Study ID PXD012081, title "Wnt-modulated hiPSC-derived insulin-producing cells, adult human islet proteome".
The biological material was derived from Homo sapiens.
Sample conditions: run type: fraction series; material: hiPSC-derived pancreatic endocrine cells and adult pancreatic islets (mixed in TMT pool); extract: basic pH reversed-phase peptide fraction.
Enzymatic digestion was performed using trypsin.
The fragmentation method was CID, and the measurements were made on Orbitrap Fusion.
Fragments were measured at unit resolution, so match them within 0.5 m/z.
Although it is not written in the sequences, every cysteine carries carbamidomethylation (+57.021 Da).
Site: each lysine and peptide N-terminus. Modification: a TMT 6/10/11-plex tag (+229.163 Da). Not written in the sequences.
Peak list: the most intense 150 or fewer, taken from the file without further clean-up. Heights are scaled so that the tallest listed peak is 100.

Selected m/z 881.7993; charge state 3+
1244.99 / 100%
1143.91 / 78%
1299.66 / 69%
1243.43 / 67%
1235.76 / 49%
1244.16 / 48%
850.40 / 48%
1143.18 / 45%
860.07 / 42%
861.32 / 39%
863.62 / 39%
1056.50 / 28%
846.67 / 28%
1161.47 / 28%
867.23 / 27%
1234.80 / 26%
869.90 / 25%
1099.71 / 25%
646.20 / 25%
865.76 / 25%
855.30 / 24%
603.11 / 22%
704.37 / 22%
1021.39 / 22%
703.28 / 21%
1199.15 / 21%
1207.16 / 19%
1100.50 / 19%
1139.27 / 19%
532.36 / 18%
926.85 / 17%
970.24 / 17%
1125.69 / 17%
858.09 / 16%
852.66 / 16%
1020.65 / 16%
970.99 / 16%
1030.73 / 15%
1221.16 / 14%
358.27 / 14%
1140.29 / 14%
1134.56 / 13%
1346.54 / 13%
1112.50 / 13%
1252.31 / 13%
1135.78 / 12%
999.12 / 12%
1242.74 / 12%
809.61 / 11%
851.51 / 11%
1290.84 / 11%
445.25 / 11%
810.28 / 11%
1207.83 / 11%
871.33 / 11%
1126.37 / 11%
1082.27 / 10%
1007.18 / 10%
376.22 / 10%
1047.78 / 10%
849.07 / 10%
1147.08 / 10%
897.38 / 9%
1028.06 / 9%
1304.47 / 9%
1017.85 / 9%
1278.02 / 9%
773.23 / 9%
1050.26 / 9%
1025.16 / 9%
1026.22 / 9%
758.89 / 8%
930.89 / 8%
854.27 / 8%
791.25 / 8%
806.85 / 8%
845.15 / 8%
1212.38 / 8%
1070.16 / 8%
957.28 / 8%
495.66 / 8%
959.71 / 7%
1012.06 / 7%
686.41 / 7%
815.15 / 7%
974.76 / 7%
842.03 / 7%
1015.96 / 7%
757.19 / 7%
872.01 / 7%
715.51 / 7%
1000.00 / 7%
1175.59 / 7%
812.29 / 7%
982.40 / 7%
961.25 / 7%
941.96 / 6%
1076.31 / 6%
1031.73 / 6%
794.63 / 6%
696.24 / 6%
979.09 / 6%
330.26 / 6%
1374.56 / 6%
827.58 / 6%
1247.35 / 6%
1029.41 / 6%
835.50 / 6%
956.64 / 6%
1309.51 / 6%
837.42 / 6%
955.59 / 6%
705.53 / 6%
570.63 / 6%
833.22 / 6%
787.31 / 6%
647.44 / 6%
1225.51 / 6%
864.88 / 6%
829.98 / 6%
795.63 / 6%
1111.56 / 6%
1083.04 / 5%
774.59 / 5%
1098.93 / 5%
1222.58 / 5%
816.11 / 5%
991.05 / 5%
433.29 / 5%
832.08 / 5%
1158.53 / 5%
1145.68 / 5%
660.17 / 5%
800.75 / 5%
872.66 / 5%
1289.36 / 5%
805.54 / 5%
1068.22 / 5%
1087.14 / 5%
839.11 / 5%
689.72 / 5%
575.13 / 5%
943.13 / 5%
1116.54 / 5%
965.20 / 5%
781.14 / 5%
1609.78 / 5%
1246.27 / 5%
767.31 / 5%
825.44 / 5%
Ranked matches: {"QSSATSSFGGLGGGSVR[+28.0313]FGPGVAFR": "75%", "anything else": "25%"}
Marked peaks: y6 646.20 | y7 +G 703.28 | y8 +F 850.40 | y17²⁺ 810.28 | y19²⁺ +SF 926.85 | y21²⁺ +TS 1021.39 | y22²⁺ +A 1056.50 | y24²⁺ +SS 1143.91 | b1 +Q 358.27 | b2 +S 445.25 | b4 +SA 603.11 | b5 +T 704.37 | b6 +S 791.25 | b9 +SFG 1082.27 | b10 +G 1139.27 | b12 +LG 1309.51 | b16 1609.78 | b17²⁺ +R[+28.0313] 897.38 | b22²⁺ 1126.37 | b23²⁺ +A 1161.47 | b7-NH3 861.32 | b18²⁺ or y20²⁺ 970.99 | b5 iso1 705.53 | y8 iso1 851.51 | b10 iso1 1140.29